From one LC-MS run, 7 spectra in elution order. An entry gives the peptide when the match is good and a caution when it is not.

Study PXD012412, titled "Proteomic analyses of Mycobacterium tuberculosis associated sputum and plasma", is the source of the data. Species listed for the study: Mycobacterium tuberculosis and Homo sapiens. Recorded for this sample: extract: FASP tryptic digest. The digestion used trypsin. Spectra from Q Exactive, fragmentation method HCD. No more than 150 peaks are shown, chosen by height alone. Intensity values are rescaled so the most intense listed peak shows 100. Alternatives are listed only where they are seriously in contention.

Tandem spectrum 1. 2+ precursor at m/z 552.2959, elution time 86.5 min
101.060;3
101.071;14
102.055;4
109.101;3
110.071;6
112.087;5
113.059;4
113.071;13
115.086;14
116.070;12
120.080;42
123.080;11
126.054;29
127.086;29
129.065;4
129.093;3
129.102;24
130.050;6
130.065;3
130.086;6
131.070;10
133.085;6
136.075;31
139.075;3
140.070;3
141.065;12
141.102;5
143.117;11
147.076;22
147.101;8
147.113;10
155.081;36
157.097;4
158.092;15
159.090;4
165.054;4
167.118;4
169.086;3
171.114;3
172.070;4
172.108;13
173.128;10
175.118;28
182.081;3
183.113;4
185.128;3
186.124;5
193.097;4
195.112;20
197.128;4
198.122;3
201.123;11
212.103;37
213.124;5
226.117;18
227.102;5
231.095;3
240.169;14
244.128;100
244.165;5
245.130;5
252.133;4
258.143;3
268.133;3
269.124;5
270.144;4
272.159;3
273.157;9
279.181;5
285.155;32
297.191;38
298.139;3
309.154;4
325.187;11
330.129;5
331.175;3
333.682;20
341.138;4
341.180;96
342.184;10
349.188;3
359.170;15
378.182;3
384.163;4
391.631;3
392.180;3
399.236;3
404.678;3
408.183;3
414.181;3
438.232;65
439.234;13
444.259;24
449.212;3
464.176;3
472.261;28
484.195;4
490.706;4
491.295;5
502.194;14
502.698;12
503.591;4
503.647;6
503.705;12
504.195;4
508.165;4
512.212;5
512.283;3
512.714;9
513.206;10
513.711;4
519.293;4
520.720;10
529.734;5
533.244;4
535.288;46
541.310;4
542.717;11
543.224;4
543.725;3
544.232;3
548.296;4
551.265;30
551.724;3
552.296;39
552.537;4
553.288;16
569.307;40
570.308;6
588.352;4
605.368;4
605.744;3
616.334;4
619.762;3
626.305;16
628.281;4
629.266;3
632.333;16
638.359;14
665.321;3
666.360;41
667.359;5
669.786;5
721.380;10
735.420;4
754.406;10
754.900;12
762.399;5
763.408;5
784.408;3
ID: [+43.0058]-LPPSPNNPPK (prob. 65%); or other (prob. 35%)
Observed mass: 1102.577 Da
Annotated peaks:
129.102  a1
130.086  y1-NH3
147.113  y1
157.097  b1
244.165  y2
285.155  y5++
309.154  internal NPP
333.682  y6++
438.232  b4
439.234  b4 isotope
535.288  b5
552.296  prec++
569.307  y5
570.308  y5 isotope
666.360  y6
667.359  y6 isotope

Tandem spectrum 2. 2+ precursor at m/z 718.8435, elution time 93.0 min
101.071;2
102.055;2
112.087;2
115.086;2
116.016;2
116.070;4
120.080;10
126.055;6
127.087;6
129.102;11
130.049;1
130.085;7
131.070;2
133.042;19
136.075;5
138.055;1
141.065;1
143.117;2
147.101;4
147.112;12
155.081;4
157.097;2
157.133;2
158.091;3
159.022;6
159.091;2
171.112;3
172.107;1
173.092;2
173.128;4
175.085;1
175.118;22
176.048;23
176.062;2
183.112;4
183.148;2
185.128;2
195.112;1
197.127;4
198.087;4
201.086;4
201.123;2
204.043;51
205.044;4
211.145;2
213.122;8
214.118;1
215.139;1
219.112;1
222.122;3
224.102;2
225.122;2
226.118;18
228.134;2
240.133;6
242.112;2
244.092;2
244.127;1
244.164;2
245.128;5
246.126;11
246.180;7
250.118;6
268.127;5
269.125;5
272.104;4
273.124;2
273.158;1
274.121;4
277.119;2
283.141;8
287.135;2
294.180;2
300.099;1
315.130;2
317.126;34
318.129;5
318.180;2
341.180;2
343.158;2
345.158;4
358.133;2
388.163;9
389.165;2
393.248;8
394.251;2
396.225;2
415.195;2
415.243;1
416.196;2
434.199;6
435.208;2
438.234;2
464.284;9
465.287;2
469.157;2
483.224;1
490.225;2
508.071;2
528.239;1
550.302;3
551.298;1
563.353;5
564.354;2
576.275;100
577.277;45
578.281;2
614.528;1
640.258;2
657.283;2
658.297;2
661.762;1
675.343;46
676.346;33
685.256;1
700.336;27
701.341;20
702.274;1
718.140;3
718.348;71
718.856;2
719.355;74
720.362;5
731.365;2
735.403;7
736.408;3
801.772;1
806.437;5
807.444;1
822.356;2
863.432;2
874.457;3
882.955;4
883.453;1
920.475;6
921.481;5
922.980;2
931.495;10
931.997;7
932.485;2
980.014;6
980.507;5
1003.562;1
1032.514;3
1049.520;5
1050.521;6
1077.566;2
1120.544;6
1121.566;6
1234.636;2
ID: [+43.0058]-C[+57.0215]LAENAGDVAFVK (prob. 90%)
Observed mass: 1435.672 Da
Order not shown by the fragments: G7-D8
Annotated peaks:
102.055  immonium E
120.080  immonium F
129.102  y1-H2O
130.085  y1-NH3
133.042  immonium C(cam)
147.112  y1
176.048  a1
204.043  b1
205.044  b1 isotope
244.092  internal AGD
246.180  y2
315.130  internal AEN
317.126  b2
318.129  b2 isotope
318.180  internal VAF
343.158  internal AGDV
358.133  internal NAGD
388.163  b3
389.165  b3 isotope
393.248  y3
394.251  y3 isotope
464.284  y4
465.287  y4 isotope
563.353  y5
564.354  y5 isotope
685.256  b6-NH3
735.403  y7
736.408  y7 isotope
806.437  y8
807.444  y8 isotope
920.475  y9
921.481  y9 isotope
1049.520  y10
1050.521  y10 isotope

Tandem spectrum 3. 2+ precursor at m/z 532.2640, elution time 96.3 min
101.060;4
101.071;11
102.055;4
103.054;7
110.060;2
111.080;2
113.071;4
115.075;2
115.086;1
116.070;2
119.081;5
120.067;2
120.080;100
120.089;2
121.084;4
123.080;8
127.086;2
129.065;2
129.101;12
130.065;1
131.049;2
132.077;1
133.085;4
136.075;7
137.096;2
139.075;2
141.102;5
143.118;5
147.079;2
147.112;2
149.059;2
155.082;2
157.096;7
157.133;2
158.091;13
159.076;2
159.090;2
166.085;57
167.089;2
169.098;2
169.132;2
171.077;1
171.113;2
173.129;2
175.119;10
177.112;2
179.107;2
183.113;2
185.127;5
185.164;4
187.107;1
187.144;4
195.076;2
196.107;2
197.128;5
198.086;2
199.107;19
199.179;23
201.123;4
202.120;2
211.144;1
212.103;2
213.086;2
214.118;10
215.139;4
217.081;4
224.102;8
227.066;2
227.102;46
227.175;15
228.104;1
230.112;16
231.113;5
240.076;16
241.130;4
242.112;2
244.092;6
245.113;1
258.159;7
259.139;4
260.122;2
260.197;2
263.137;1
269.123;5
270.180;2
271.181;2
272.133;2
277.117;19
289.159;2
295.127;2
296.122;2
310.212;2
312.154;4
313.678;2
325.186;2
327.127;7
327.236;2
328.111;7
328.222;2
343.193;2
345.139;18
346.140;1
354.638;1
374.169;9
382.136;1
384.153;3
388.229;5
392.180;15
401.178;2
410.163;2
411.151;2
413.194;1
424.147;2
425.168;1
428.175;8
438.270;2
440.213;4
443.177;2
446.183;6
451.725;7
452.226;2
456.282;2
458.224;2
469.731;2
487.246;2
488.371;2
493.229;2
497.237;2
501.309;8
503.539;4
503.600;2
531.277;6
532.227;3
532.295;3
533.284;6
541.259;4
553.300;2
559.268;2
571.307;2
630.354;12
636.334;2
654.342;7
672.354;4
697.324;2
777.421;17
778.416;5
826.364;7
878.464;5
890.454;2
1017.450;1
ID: ILTQDTPEF (prob. 90%)
Observed mass: 1062.513 Da
Order not shown by the fragments: none
Annotated peaks:
101.071  immonium Q
102.055  immonium E
120.080  immonium F
121.084  immonium F isotope
166.085  y1
167.089  y1 isotope
199.179  a2
227.175  b2
277.117  y2-H2O
295.127  y2
310.212  b3-H2O
327.127  internal TQD-H2O
328.222  b3
345.139  internal TQD
346.140  internal TQD isotope
374.169  y3-H2O
392.180  y3
438.270  b4-H2O
443.177  internal DTPE
446.183  internal TQDT
456.282  b4
458.224  internal LTQD
493.229  y4
553.300  b5-H2O
571.307  b5
654.342  b6-H2O
672.354  b6

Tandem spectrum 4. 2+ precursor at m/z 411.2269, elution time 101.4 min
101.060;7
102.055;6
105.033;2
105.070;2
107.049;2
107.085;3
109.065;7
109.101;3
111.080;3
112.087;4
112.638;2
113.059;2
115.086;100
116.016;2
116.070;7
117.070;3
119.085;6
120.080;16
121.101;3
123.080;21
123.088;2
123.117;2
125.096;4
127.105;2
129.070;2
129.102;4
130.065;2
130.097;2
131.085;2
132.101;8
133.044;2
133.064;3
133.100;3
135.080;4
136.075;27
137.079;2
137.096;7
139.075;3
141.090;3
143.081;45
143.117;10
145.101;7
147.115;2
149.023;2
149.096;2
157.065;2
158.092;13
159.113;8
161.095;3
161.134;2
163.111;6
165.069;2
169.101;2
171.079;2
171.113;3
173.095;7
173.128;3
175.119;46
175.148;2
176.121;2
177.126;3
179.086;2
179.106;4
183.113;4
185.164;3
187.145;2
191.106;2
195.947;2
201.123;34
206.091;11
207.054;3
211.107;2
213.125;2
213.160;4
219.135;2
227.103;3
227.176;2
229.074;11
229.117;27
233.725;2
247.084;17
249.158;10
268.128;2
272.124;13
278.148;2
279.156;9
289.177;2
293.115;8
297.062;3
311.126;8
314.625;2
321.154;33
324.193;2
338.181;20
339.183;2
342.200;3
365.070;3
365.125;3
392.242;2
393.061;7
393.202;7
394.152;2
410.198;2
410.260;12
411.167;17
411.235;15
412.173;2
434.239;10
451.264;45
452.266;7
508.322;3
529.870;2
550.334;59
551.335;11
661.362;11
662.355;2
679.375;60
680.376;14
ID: [+43.0058]-VEAFKGK (prob. 35%); or other (prob. 65%)
Observed mass: 820.439 Da
Annotated peaks:
102.055  immonium E
115.086  a1
120.080  immonium F
129.102  y1-H2O
143.081  b1
147.115  y1
272.124  b2
338.181  b6++
550.334  y5
551.335  y5 isotope
661.362  y6-H2O
662.355  y6-NH3
679.375  y6
680.376  y6 isotope

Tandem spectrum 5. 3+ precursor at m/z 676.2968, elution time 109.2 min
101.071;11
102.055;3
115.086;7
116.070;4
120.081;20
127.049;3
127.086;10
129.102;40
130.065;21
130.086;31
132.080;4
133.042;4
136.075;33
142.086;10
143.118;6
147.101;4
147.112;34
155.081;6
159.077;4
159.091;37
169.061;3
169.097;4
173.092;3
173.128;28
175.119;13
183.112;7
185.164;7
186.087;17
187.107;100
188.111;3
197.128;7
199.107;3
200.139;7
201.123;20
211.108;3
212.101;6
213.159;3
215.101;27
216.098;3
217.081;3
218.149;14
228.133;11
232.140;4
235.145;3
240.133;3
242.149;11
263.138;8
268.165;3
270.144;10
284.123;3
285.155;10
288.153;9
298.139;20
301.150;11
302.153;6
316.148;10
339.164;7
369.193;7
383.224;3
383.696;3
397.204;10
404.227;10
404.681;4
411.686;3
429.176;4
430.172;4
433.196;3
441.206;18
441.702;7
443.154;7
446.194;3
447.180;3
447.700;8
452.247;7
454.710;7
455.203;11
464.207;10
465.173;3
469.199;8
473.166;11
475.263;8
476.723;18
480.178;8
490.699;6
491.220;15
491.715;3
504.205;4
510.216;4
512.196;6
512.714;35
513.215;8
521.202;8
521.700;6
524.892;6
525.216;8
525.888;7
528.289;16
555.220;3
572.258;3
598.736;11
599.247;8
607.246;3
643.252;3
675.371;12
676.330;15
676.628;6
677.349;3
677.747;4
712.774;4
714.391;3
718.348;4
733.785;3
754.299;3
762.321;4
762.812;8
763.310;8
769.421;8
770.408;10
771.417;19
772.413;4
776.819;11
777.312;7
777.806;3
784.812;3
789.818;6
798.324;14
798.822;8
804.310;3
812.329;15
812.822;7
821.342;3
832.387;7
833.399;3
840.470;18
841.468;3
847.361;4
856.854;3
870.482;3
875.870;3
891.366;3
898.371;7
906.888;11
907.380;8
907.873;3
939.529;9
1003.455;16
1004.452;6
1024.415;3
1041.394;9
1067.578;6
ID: DVTVLQNTDGNNNEAWAK plus a potassium ion in place of a proton (+37.956 Da), site not determined (prob. 90%)
Observed mass: 2025.869 Da
Annotated peaks:
101.071  immonium Q
102.055  immonium E
129.102  y1-H2O
130.086  y1-NH3
147.112  y1
159.091  immonium W
187.107  a2
188.111  a2 isotope
200.139  y2-H2O
201.123  y2-NH3
215.101  b2
218.149  y2
288.153  a3
298.139  b3-H2O
316.148  b3
397.204  b4-H2O
404.227  y3
475.263  y4
718.348  y6
798.324  y14-NH3++
798.822  y14-NH3++ isotope
832.387  y7
847.361  y15-H2O++
906.888  y16++
1003.455  y9
1004.452  y9 isotope

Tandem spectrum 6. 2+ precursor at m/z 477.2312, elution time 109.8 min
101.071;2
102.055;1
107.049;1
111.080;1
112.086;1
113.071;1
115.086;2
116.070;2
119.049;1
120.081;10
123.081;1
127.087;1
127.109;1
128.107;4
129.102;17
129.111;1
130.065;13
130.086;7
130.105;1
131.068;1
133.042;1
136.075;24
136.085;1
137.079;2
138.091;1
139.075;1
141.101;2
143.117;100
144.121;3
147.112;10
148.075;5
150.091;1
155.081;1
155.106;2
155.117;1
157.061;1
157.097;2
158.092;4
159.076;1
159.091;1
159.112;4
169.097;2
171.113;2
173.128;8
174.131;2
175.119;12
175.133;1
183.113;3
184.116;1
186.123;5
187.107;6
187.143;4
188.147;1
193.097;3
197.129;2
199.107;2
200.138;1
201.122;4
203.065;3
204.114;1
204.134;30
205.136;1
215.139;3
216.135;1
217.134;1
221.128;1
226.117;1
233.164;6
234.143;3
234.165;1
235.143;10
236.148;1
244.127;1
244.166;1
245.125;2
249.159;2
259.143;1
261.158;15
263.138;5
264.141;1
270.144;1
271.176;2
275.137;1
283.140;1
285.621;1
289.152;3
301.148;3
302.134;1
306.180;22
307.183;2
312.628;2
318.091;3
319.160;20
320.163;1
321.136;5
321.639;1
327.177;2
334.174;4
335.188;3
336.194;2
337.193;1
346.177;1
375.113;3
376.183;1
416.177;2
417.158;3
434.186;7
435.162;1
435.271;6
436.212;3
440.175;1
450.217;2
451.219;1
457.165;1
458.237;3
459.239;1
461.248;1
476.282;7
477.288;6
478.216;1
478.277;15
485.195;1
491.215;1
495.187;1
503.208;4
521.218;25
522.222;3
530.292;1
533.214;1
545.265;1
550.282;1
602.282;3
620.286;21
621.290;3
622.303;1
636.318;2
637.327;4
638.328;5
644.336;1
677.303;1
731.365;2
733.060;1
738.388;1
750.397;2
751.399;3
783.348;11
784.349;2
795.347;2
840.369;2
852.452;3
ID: unassigned
Observed mass: 952.448 Da

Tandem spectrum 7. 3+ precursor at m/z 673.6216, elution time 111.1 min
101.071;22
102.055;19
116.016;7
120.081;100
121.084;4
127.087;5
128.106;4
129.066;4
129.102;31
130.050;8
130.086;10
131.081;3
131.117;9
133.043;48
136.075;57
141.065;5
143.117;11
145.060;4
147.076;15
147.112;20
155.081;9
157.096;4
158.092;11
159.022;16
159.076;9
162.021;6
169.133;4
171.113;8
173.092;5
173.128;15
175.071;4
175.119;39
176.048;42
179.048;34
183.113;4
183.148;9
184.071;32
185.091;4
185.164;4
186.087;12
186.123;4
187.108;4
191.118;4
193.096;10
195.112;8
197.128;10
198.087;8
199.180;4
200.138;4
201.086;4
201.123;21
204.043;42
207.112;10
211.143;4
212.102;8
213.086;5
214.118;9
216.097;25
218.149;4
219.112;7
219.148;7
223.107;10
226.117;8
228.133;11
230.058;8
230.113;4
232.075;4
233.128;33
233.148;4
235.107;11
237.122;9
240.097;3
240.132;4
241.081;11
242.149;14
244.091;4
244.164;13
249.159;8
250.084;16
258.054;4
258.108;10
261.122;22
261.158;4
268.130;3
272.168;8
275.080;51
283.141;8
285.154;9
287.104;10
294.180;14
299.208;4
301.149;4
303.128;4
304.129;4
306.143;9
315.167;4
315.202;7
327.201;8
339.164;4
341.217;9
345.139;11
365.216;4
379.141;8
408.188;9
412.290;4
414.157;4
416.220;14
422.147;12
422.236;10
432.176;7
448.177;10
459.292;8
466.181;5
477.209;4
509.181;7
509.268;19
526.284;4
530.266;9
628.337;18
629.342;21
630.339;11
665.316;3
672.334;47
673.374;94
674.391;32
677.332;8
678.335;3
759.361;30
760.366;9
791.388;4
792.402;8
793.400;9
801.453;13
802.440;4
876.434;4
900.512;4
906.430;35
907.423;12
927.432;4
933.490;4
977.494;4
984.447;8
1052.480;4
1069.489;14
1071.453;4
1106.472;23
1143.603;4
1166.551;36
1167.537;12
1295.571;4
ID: [+43.0058]-C[+57.0215]AFSSQEPYFSYSGAFK (prob. 90%)
Observed mass: 2017.843 Da
Order not shown by the fragments: S5-Q6, S11-Y12
Annotated peaks:
101.071  immonium Q
102.055  immonium E
120.081  immonium F
121.084  immonium F isotope
129.102  y1-H2O
130.086  y1-NH3
133.043  immonium C(cam)
136.075  immonium Y
147.112  y1
176.048  a1
183.113  y3++
198.087  internal SGA-H2O
204.043  b1
216.097  internal SGA
275.080  b2
294.180  y2
303.128  internal SSQ
306.143  internal AFS
345.139  internal SQE
365.216  y3
408.188  internal PYF
422.147  b3
422.236  y4
509.181  b4
509.268  y5
759.361  y7
760.366  y7 isotope
906.430  y8
1052.480  y9-NH3
1069.489  y9
1166.551  y10
1295.571  y11